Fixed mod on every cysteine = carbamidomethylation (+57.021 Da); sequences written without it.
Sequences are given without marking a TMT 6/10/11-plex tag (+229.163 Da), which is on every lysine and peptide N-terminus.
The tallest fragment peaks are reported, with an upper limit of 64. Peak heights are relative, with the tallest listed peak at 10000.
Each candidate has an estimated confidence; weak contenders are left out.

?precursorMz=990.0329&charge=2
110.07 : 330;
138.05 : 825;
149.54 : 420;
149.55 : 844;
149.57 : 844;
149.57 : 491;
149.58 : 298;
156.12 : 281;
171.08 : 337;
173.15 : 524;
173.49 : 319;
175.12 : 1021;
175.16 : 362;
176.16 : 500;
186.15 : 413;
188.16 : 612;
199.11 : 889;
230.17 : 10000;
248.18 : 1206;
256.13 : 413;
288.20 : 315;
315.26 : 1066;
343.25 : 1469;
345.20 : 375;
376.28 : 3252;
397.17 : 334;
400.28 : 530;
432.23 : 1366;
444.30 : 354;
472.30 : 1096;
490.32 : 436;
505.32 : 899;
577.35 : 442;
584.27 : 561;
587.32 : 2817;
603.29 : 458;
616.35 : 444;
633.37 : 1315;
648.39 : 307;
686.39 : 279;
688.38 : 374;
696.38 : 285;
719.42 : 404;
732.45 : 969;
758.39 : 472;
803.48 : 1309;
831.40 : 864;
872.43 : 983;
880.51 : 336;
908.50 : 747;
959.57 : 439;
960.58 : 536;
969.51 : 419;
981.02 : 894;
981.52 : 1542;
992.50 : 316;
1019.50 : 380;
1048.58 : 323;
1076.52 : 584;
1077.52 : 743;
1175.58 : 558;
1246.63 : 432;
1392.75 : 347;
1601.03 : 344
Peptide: IEDGNNFGVAVQEK as its M+1 isotope
ID confidence: 90%
Elemental formula: C81[13C]8H142N20[15N]2O28
Calculated monoisotopic mass: 1977.0573 Da
Bond coverage: 12 of 13
Observed mass: 1978.051 Da (M+1 peak)
Residues whose order the peaks leave open: G4-N5
Fragment ions:
110.07 : 330 (?);
138.05 : 825 (?);
149.54 : 420 (?);
149.55 : 844 (?);
149.57 : 844 (?);
149.57 : 491 (?);
149.58 : 298 (?);
156.12 : 281 (?);
171.08 : 337 (?);
173.15 : 524 (?);
173.49 : 319 (?);
175.12 : 1021 (?);
175.16 : 362 (?);
176.16 : 500 (?);
186.15 : 413 (?);
188.16 : 612 (?);
199.11 : 889 (?);
230.17 : 10000 (cleaved tag);
248.18 : 1206 (?);
256.13 : 413 (?);
288.20 : 315 (?);
315.26 : 1066 (a(1));
343.25 : 1469 (b(1));
345.20 : 375 (?);
376.28 : 3252 (y(1));
397.17 : 334 (?);
400.28 : 530 (?);
432.23 : 1366 (?);
444.30 : 354 (a(2));
472.30 : 1096 (b(2));
490.32 : 436 (?);
505.32 : 899 (y(2));
577.35 : 442 (?);
584.27 : 561 (?);
587.32 : 2817 (b(3));
603.29 : 458 (?);
616.35 : 444 (y(3)-NH3);
633.37 : 1315 (y(3));
648.39 : 307 (?);
686.39 : 279 (?);
688.38 : 374 (?);
696.38 : 285 (y(11)++);
719.42 : 404 (?);
732.45 : 969 (y(4));
758.39 : 472 (b(5));
803.48 : 1309 (y(5));
831.40 : 864 (?);
872.43 : 983 (b(6));
880.51 : 336 (?);
908.50 : 747 (?);
959.57 : 439 (y(7));
960.58 : 536 (y(7) isotope);
969.51 : 419 (?);
981.02 : 894 (parent-NH3++);
981.52 : 1542 (parent-NH3++ isotope);
992.50 : 316 (?);
1019.50 : 380 (b(7));
1048.58 : 323 (?);
1076.52 : 584 (b(8));
1077.52 : 743 (b(8) isotope);
1175.58 : 558 (b(9));
1246.63 : 432 (b(10));
1392.75 : 347 (?);
1601.03 : 344 (?)

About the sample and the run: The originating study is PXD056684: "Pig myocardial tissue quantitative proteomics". The sample analysed here came from Sus scrofa domesticus. Recorded for this sample: strain: Large White; material: myocardial tissue. Protease for the digest: trypsin. Spectra from Orbitrap Fusion, fragmentation method HCD.